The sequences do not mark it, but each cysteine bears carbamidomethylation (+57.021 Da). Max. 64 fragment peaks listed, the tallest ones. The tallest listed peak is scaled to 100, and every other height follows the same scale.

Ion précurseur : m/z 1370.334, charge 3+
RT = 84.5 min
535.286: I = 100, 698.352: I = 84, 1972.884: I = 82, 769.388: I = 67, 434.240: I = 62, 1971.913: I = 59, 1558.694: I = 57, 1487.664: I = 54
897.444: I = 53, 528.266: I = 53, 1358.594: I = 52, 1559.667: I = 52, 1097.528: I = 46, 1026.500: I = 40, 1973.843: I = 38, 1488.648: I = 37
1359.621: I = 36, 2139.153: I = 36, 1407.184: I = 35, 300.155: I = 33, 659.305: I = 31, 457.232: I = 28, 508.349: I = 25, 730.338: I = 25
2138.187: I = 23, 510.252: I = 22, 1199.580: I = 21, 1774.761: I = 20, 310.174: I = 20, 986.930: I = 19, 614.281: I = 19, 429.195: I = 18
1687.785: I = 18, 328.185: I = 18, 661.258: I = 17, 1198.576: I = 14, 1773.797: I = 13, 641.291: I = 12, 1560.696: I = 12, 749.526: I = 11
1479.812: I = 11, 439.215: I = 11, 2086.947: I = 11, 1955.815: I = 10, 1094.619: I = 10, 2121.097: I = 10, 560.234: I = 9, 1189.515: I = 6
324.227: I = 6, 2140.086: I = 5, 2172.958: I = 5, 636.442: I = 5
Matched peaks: int. VEA 300.155; b3-H2O 310.174; int. PLI 324.227; b3 328.185; y3 434.240; b4-H2O 439.215; b4 457.232; int. PLILA 508.349; b5-H2O 510.252; b5 528.266; y4 535.286; int. PTSQAE 614.281; b6-H2O 641.291; b6 659.305; y5 698.352; b7 730.338; y6 769.388; y7 897.444; y8 1026.500; y9 1097.528; y10 1198.576; y11 1358.594; y12 1487.664; y13 1558.694; y15 1773.797; y17 1971.913; b20-NH3 2121.097; y19 2172.958
Best hit: EVVEAMATNNEKPLILALSNPTSQAECTAEQAYTWTK 99%
Mods: only the fixed ones; Theoretical neutral mass: 4107.9769 Da; Intensity explained: 65%; Backbone bonds with an ion: 19 of 36; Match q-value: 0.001; Protein's organism: Arabidopsis thaliana; Measured neutral mass: 4107.980 Da

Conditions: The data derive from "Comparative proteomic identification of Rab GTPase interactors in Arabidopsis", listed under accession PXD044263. In terms of species, the sample is from Arabidopsis thaliana. The sample: strain: Col-0; material: roots; treatment: naphthyl acetic acid; dose: 5 µM; time: 3 days after treatment (17 days growth); medium: 0.3x Murashige and Skoog, 1% sucrose, liquid; extract: anti-GFP co-immunoprecipitation of crosslinked microsomes. Digest: trypsin. Spectra from Q Exactive.